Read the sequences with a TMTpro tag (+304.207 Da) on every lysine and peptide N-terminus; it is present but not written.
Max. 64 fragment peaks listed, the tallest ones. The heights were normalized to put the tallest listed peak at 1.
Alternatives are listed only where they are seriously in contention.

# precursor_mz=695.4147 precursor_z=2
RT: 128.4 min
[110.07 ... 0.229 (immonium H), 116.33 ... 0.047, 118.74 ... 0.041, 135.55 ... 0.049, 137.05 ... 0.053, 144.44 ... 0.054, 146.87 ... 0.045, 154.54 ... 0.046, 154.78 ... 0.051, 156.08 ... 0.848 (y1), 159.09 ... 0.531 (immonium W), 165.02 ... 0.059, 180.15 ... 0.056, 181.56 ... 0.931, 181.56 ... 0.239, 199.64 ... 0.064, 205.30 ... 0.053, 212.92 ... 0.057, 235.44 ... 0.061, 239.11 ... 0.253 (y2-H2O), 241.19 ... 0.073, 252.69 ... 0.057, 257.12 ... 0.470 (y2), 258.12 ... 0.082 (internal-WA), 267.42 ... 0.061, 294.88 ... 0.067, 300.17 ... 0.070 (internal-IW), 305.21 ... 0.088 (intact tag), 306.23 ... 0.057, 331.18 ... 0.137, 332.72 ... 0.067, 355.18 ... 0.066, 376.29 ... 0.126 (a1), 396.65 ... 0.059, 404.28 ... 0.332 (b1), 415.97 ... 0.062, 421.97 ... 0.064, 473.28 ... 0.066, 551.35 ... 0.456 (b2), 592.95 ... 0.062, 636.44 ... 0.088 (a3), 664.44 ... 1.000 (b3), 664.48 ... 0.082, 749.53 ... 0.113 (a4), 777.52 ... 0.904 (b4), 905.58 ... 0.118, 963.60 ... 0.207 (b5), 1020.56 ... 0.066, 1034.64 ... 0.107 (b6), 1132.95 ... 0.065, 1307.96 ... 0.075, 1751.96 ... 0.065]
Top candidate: VFLIWAVTH
Confidence: firm
Modifications: only the fixed ones
Elemental formula: C63[13C]7H105N13[15N]2O14
Theoretical neutral mass: 1388.8141 Da
Precursor mass error: +0.5 ppm
Backbone bonds with an ion: 8 of 8
Species: Homo sapiens
Measured neutral mass: 1388.815 Da
Cleavage: one end was not made by the enzyme

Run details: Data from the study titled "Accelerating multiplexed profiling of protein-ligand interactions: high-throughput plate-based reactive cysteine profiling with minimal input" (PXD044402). The specimen is from Homo sapiens. Experimental condition: strain: HEK293T; material: cell lysate; extract: DBIA-labelled cysteine peptides, streptavidin enrichment. Digest: trypsin. Setup: Orbitrap Eclipse, HCD.